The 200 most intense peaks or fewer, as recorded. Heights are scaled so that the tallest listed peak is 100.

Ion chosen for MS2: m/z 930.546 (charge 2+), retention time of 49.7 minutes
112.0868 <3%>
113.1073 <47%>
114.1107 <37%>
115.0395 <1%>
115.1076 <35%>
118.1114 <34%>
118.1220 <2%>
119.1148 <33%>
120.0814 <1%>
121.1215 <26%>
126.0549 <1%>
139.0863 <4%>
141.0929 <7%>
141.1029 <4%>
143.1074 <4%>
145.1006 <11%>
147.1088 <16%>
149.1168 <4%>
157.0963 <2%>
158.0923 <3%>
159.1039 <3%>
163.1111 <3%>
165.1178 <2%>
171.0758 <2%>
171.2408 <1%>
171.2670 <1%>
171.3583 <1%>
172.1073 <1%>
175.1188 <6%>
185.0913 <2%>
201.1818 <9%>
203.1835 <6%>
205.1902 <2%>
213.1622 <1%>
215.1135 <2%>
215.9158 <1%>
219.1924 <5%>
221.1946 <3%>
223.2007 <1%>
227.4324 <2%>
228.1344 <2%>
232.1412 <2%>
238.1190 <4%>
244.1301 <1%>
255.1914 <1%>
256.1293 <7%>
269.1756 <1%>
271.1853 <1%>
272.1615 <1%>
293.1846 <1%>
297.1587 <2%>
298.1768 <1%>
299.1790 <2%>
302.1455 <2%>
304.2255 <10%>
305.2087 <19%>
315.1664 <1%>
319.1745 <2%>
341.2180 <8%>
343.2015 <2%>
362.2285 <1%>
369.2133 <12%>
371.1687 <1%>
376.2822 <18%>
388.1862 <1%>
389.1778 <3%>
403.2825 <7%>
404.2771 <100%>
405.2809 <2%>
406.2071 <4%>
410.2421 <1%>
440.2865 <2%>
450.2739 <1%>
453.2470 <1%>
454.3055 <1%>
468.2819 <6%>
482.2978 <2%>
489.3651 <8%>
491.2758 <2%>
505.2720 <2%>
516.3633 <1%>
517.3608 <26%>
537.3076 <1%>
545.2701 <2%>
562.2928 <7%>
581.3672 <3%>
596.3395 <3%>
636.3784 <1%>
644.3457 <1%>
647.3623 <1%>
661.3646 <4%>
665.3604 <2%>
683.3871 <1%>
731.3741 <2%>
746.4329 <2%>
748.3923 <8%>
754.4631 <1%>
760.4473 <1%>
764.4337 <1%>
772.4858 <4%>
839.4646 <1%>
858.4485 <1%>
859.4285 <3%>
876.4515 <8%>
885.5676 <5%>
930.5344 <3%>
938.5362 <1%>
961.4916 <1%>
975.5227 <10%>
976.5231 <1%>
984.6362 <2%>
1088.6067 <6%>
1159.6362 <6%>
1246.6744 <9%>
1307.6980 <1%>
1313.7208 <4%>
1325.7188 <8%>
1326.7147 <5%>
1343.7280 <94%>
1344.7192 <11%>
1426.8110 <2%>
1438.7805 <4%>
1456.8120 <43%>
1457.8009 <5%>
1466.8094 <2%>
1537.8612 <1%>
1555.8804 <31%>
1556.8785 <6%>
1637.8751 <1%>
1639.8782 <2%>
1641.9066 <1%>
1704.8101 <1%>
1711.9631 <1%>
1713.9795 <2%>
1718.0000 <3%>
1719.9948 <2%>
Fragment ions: 175.12 is y(1) +R, 232.14 is y(2) +G, 319.17 is y(3) +S, 406.21 is y(4) +S, 505.27 is y(5) +V, 562.29 is y(6) +G, 661.36 is y(7) +V, 748.39 is y(8) +S, 876.45 is y(9) +Q, 975.52 is y(10) +V, 1088.61 is y(11) +I, 1159.64 is y(12) +A, 1246.67 is y(13) +S, 1343.73 is y(14) +P, 1456.81 is y(15) +L, 404.28 is b(1) +(itraq8)-V, 517.36 is b(2) +L, 772.49 is b(5) +PSA, 885.57 is b(6) +I, 984.64 is b(7) +V, 158.09 is y(1)-NH3, 215.11 is y(2)-NH3, 302.15 is y(3)-NH3, 389.18 is y(4)-NH3, 545.27 is y(6)-NH3, 731.37 is y(8)-NH3, 858.45 is y(9)-H2O, 859.43 is y(9)-NH3, 1325.72 is y(14)-H2O, 1438.78 is y(15)-H2O, 376.28 is a(1), 489.37 is a(2), 157.10 is internal VG, 185.09 is internal PS, 228.13 is internal VQ, 238.12 is internal PSA-H2O, 244.13 is internal SVG, 256.13 is internal PSA, 272.16 is internal SAI, 298.18 is internal LPS, 315.17 is internal VQS, 341.22 is internal IVQ, 369.21 is internal LPSA, 468.28 is internal PSAIV, 596.34 is internal PSAIVQ, 112.09 is immonium R-NH3, 113.11 is tag reporter, 114.11 is tag reporter, 115.11 is tag reporter, 118.11 is tag reporter, 118.12 is tag reporter, 119.11 is tag reporter, 121.12 is tag reporter, 405.28 is b(1) isotope, 976.52 is y(10) isotope, 1326.71 is y(14)-H2O isotope
Match: (itraq8)-VLPSAIVQSVGVSSGR
Certainty: firm
Calculated monoisotopic mass: 1859.0783 Da
Matched intensity: 73%
Bonds covered: 15 of 15
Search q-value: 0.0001
Protein: Apoptosis-inducing factor 1, mitochondrial (AIFM1, A0A452DJR5)
Location: 363-378

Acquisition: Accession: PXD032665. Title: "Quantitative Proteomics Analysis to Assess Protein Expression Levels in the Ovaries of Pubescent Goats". Sample origin: Capra hircus. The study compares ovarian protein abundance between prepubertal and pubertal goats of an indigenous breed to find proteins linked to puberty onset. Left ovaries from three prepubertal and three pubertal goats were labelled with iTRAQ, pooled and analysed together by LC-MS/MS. Sample details: strain: Anhui white goat; material: ovary; itraq mix: prepubertal and pubertal ovaries. For digestion, trypsin was used. The instrument used was Q Exactive HF.